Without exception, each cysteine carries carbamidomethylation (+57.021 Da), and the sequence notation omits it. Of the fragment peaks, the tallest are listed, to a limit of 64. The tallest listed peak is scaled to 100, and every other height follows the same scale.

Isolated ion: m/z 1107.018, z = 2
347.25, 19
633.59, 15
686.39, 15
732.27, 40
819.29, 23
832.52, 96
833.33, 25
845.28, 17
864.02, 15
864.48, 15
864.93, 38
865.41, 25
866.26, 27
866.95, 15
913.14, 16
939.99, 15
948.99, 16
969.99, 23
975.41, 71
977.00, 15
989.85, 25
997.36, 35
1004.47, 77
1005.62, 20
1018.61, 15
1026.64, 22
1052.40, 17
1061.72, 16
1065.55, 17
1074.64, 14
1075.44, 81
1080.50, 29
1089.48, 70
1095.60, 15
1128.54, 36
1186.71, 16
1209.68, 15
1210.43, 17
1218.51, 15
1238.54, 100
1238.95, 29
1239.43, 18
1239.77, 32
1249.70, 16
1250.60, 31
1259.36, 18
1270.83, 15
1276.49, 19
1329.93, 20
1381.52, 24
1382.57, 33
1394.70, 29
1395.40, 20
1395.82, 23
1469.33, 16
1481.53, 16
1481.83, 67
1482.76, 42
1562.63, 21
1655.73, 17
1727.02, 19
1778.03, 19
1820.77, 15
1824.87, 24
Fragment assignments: 832.52 (y7), 1004.47 (y9), 1075.44 (y10), 1238.54 (y11), 1394.70 (y13), 1481.83 (y14), 864.48 (y16++), 1824.87 (y17), 913.14 (y17++), 732.27 (b6), 819.29 (b7), 975.41 (b9), 1209.68 (b11), 1381.52 (b13), 1820.77 (b17), 833.33 (y7 13C), 1005.62 (y9 13C), 1482.76 (y14 13C)
Candidates:
* CIDPFVSGVYAGDPQTLSMR | very high
Modifications: only the fixed ones | Formula: C96H149N25O31S2 | Cleavages seen: 9 of 19 | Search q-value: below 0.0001 | Observed mass: 2212.021 Da | Order taken from the database: C1-D3, F5-V6, G8-V9, G12-D13, P14-L17, S18-R20

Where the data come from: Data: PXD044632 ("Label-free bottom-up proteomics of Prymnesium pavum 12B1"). This one is from Prymnesium parvum. Conditions of this sample: strain: 12B1; material: lyophilized cell pellet; extract: tryptic peptides (urea/SDS lysate). The sample was digested using trypsin. Instrument: Orbitrap Fusion, CID. MS2 resolution: low (0.5 m/z tolerance).